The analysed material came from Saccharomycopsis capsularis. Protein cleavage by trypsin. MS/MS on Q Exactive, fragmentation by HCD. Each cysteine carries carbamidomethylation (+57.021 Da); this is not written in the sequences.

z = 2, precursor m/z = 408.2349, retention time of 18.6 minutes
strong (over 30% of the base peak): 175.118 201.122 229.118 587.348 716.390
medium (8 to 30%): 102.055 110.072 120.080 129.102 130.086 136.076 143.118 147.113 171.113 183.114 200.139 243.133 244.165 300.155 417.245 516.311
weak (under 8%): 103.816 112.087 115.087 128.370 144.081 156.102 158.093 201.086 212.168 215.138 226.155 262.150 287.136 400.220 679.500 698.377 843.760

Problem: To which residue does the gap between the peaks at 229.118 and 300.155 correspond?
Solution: Peak-to-peak difference 71.037; matches alanine (A), residue mass 71.037.

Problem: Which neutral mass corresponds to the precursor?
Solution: The calculation (m/z − 1.00728) × 2 returns 814.455 Da.

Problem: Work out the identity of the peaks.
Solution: 102.06: immonium E, 112.09: immonium R-NH3, 143.12: internal AV-CO, 158.09: y1-NH3, 171.11: internal AV, 175.12: y1, 201.09: internal EA, 201.12: a2, 215.14: internal LE-CO, 229.12: b2, 243.13: internal LE, 287.14: y2-NH3, 300.16: b3, 400.22: y3-NH3, 417.25: y3, 516.31: y4, 587.35: y5, 698.38: y6-H2O, 716.39: y6

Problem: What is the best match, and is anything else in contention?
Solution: VEAVLER
P(correct): 99%

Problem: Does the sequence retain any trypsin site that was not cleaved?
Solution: Missed sites: 0.

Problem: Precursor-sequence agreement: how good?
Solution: The calculated m/z equals 408.2347; accordingly, the error equals +0.5 ppm.

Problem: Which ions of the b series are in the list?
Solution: b2 and b3.

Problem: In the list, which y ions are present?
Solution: y1, y3, y4, y5 and y6.